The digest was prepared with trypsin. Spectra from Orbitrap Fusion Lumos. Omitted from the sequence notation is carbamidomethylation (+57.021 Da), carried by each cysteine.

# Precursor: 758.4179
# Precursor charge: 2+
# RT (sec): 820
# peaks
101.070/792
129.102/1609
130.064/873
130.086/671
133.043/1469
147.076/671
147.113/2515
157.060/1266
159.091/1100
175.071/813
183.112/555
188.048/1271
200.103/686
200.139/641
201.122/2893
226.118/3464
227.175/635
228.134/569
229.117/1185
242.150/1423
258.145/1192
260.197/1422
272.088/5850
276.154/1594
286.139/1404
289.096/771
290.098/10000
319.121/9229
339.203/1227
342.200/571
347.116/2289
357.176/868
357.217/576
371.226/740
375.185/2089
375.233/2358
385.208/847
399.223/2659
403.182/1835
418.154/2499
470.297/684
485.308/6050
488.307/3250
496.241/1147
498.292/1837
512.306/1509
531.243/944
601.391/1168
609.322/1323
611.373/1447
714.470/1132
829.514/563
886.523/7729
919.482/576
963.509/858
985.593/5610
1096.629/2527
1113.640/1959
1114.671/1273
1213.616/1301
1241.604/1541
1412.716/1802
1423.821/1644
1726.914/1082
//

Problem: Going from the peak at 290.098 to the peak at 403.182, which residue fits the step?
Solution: The two peaks differ by 113.084; this matches leucine or isoleucine (L/I), residue mass 113.084.

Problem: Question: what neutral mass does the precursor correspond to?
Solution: (m/z − 1.00728) × 2 = 1514.821 Da.

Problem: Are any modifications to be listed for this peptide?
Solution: No modifications to list.

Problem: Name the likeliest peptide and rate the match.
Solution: SSDIQVGDLIIVEK (confidence 99%)

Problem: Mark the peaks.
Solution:
  147.11 y1
  276.15 y2
  488.31 y4
  601.39 y5
  714.47 y6
  886.52 y8
  985.59 y9
  1113.64 y10
  175.07 b2
  290.10 b3
  403.18 b4
  531.24 b5
  129.10 y1-H2O
  130.09 y1-NH3
  258.15 y2-H2O
  357.22 y3-H2O
  470.30 y4-H2O
  1096.63 y10-NH3
  157.06 b2-H2O
  272.09 b3-H2O
  147.08 a2
  375.19 a4
  200.14 int QV-CO
  201.12 int DI-CO
  227.18 int LI
  228.13 int QV
  229.12 int DI
  242.15 int IQ
  286.14 int GDL
  342.20 int DLI
  357.18 int DIQ
  385.21 int VGDL
  399.22 int GDLI
  101.07 immonium Q

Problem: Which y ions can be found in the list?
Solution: y1, y2, y4, y5, y6, y8, y9 and y10.

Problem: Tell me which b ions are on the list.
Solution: b2, b3, b4 and b5.

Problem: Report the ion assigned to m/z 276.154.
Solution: The ion y2 accounts for m/z 276.154: the last 2 residues (EK), charge 1+.

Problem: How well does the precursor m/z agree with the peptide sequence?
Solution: A theoretical m/z of 758.4169 puts the error at +1.4 ppm.